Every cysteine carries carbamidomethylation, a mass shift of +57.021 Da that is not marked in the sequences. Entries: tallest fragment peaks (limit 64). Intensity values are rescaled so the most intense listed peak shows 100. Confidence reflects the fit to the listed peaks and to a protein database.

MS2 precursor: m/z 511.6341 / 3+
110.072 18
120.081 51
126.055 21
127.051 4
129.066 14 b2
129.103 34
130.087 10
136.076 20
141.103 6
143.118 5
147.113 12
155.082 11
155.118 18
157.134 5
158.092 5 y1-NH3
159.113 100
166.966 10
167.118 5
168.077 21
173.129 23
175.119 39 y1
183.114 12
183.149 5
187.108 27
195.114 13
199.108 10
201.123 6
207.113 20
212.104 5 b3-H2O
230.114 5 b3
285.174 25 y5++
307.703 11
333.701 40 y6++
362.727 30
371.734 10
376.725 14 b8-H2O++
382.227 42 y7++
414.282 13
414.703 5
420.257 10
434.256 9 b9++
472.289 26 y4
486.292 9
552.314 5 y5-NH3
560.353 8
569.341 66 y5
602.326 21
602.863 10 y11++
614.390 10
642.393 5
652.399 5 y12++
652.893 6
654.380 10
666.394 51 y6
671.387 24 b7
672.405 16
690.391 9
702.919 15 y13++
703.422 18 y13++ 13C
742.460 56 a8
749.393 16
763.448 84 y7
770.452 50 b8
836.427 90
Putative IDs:
- GATVTR(me2)GVPPPPTVR - 85%
- none of these - 15%
Modifications: dimethylation on R6
Elemental formula: C68H117N21O19
Calculated mass: 1531.8835 Da
Mass error: -1.9 ppm
Matched intensity: 45%
Bond coverage: 9 of 14
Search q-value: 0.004
Protein: KH domain-containing, RNA-binding, signal transduction-associated protein 1 (KHDRBS1, Q07666)
Residues: 326-340
Species: Homo sapiens
Neutral mass: 1531.880 Da
Residues the ladder does not order: G1-A2, T5-G7, P12-V14

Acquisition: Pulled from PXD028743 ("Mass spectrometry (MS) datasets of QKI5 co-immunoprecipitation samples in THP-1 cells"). The origin of the sample is Homo sapiens. Recorded for this sample: strain: THP-1; material: nuclear lysate; treatment: anti-QKI5 immunoprecipitation. The protein sample was treated with trypsin for digestion. These are HCD spectra acquired on Q Exactive.